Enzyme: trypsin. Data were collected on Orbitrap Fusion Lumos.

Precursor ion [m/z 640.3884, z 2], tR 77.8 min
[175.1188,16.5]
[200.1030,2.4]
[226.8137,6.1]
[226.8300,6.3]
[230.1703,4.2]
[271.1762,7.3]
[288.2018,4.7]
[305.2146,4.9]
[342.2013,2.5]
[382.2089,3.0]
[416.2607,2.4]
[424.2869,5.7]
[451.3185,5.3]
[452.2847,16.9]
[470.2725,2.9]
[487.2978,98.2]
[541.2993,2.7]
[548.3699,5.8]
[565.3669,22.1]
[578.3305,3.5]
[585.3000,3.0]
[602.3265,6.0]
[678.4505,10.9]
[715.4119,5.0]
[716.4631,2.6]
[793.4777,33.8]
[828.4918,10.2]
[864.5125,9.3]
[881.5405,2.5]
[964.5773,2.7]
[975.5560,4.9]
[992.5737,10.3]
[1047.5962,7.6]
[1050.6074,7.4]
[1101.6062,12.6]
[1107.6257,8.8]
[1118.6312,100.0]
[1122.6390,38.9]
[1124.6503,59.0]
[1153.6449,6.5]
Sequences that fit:
1. [+304.2071]-FLIDAQLR [0.99]
Elemental formula: C53[13C]7H99N13[15N]2O15
Precursor mass error: +0.1 ppm
Bonds covered: 7 of 7
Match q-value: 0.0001
Precursor neutral mass: 1278.762 Da
Fragment ions:
- y(1), 175.12
- int AQ, 200.10
- y(2)-NH3, 271.18
- y(2), 288.20
- intact tag, 305.21
- int LID, 342.20
- y(3), 416.26
- a(1), 424.29
- b(1), 452.28
- y(4)-NH3, 470.27
- y(4), 487.30
- b(2), 565.37
- y(5)-NH3, 585.30
- y(5), 602.33
- b(3), 678.45
- y(6), 715.41
- b(4), 793.48
- y(7), 828.49
- b(5), 864.51
- a(6), 964.58
- b(6)-NH3, 975.56
- b(6), 992.57